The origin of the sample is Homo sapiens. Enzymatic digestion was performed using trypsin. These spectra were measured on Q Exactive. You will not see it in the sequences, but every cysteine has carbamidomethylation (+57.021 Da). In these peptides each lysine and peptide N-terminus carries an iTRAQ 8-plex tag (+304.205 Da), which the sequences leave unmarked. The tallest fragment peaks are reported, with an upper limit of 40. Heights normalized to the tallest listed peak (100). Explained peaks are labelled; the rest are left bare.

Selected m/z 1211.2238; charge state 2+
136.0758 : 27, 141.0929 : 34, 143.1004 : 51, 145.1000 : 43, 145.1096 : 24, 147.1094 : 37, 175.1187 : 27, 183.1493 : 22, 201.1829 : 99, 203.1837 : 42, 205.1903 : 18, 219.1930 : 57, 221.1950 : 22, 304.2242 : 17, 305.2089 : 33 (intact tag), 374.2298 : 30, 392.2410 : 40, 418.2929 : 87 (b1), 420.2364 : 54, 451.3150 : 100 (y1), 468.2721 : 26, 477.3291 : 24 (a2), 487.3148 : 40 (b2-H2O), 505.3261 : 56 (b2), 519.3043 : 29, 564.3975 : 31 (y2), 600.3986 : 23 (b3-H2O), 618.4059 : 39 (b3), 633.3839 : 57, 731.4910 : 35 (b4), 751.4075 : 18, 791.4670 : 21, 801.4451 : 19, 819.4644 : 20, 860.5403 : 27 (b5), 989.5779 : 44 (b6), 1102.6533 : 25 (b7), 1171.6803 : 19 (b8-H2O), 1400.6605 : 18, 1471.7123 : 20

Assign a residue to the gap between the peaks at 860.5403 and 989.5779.
A difference of 129.0376 is observed; it matches glutamate (E), residue mass 129.0426.

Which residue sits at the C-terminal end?
K, lysine.

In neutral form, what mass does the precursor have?
2420.433 Da, where the mass equals 2 times (m/z − 1.00728).

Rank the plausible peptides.
LSLLEELSLAENQLLK
Posterior probability: 0.99

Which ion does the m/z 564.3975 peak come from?
The peak at m/z 564.3975 is assigned to y2, which represents the last 2 residues (LK), charge 1+.

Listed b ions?
b1, b2, b3, b4, b5, b6 and b7.

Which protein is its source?
Mimecan (OGN, P20774), residues 166 to 181.